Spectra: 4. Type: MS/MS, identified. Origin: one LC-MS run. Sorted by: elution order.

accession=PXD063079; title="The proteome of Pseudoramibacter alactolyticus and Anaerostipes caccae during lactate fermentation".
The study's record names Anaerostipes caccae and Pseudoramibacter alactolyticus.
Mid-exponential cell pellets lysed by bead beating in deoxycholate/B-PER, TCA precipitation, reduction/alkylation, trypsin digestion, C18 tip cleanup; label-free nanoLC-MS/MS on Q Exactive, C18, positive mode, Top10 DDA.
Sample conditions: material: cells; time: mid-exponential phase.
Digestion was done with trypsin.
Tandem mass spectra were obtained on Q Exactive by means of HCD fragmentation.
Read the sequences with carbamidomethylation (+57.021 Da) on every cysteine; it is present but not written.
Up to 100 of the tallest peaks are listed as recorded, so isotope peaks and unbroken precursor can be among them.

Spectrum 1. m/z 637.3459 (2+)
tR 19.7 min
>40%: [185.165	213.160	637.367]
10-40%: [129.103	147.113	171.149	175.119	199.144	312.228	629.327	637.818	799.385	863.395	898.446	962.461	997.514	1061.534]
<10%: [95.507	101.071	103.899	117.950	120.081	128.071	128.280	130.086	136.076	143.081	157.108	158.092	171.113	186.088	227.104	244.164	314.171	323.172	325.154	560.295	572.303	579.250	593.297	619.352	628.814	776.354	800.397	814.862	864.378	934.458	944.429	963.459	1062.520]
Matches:
1) IVVVSM(ox)GPEQAK (99%)
Error: +1.9 ppm; Matched intensity: 51%; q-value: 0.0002; Organism: Pseudoramibacter alactolyticus; Neutral mass: 1272.677 Da
Identified fragments: 147.113 y1, 572.303 y5, 629.327 y6, 776.354 y7, 863.395 y8, 962.461 y9, 1061.534 y10, 213.160 b2, 312.228 b3, 129.103 y1-H2O, 130.086 y1-NH3, 185.165 a2, 171.149 int. VV-CO, 199.144 int. VV, 227.104 int. PE, 101.071 immonium Q, 963.459 y9 iso1

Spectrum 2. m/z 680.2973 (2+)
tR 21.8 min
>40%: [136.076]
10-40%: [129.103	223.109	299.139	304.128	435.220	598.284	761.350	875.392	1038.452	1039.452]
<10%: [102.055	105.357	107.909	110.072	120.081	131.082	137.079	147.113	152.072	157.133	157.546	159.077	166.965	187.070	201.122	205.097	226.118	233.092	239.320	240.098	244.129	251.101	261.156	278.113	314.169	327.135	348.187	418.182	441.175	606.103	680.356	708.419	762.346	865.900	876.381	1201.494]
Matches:
1) ASYYNYYSSNK (99%)
Error: +1.6 ppm; Matched intensity: 82%; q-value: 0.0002; Organism: Anaerostipes caccae; Neutral mass: 1358.580 Da
Identified fragments: 147.113 y1, 261.156 y2, 348.187 y3, 435.220 y4, 598.284 y5, 761.350 y6, 875.392 y7, 1038.452 y8, 159.077 b2, 129.103 y1-H2O, 244.129 y2-NH3, 304.128 b3-H2O, 131.082 a2, 223.109 int. SY-CO, 233.092 int. SY-H2O, 251.101 int. SY, 278.113 int. YN, 299.139 int. YY-CO, 327.135 int. YY, 441.175 int. YYN, 136.076 immonium Y, 137.079 immonium Y iso1, 762.346 y6 iso1, 1039.452 y8 iso1

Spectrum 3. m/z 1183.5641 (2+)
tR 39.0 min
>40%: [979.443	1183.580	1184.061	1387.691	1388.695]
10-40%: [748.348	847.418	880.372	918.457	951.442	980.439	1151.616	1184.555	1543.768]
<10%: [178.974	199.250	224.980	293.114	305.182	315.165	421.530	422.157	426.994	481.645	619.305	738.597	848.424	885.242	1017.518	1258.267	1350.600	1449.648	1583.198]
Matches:
1) SEYEEGKGVPCLVAVEQDATGK (90%)
Error: +1.2 ppm; Matched intensity: 60%; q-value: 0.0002; Organism: Anaerostipes caccae; Neutral mass: 2365.114 Da
Identified fragments: 305.182 y3, 619.305 y6, 748.348 y7, 847.418 y8, 918.457 y9, 1017.518 y10, 1387.691 y13, 1543.768 y15, 880.372 b8, 979.443 b9, 951.442 a9, 293.114 int. EY, 315.165 int. EGK, 422.157 int. EYE, 848.424 y8 iso1, 980.439 b9 iso1, 1388.695 y13 iso1

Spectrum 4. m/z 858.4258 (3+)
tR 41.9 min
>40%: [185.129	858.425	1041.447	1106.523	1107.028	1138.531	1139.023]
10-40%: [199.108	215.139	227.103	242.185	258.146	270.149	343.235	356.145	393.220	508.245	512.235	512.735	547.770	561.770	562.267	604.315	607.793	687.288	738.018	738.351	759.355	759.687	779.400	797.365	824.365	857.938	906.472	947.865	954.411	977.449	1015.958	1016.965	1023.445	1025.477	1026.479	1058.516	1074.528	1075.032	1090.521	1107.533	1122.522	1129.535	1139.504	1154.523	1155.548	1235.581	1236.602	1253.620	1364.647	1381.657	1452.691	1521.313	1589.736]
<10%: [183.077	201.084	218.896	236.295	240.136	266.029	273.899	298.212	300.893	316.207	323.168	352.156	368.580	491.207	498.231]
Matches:
1) ALIPEEAM(ox)LHAQVLSTETDDM(ox)VK (99%)
Error: +6.0 ppm; Matched intensity: 60%; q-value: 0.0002; Organism: Anaerostipes caccae; Neutral mass: 2572.256 Da
Identified fragments: 393.220 y3, 508.245 y4, 954.411 y8, 1041.447 y9, 1154.523 y10, 1381.657 y12, 1452.691 y13, 1589.736 y14, 1025.477 y18 2+, 1138.531 y20 2+, 759.355 y20 3+, 185.129 b2, 298.212 b3, 977.449 y9-CH4SO, 1023.445 y9-H2O, 1235.581 y11-H2O, 1364.647 y12-NH3, 1016.965 y18-NH3 2+, 1106.523 y20-CH4SO 2+, 1129.535 y20-H2O 2+, 1155.548 b21-H2O 2+, 858.425 precursor 3+, 199.108 int. PE-CO, 227.103 int. PE, 356.145 int. PEE, 759.687 y20 3+ iso1, 1107.028 y20-CH4SO 2+ iso1, 1107.533 y20-CH4SO 2+ iso2, 1139.023 y20 2+ iso1